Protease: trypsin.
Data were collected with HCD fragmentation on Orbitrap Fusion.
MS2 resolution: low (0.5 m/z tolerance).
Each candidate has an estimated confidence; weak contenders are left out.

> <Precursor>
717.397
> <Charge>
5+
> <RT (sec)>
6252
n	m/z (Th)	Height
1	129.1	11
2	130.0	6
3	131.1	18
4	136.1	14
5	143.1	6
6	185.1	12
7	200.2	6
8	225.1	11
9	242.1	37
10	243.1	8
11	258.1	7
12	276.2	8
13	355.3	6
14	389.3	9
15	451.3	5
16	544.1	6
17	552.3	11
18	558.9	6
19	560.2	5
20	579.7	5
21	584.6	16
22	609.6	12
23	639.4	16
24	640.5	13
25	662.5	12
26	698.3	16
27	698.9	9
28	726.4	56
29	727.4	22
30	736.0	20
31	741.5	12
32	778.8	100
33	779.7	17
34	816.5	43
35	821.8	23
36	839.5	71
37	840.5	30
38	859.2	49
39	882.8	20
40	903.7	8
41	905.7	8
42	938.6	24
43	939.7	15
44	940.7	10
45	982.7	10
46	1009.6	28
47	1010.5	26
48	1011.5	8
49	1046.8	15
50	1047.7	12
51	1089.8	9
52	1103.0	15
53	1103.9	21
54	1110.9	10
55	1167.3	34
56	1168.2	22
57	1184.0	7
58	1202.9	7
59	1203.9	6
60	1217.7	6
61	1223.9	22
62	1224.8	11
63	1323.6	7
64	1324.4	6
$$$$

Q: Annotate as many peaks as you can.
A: 778.8 -> b20^3+; 839.5 -> y7; 726.4 -> y6; 859.2 -> b22^3+; 816.5 -> b21^3+; 242.1 -> b2; 1167.3 -> b20^2+; 840.5 -> y7 13C; 1009.6 -> y9; 938.6 -> y8; 1223.9 -> b21^2+; 727.4 -> y6 13C; 882.8 -> b23^3+; 736.0 -> b19^3+; 639.4 -> y5; 939.7 -> y8 13C; 136.1 -> imm. Y; 609.6 -> b11^2+; 662.5 -> b6; 552.3 -> y4; 129.1 -> y1-H2O; 225.1 -> b2-NH3; 389.3 -> y3; 276.2 -> y2; 258.1 -> y2-H2O; 1184.0 -> y20^2+; 355.3 -> b3; 1217.7 -> b11

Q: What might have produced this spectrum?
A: LQLGLHLQGKEPSYLERLEQLQAVLSSYLEK
Estimated confidence: 0.99
Also possible: none in contention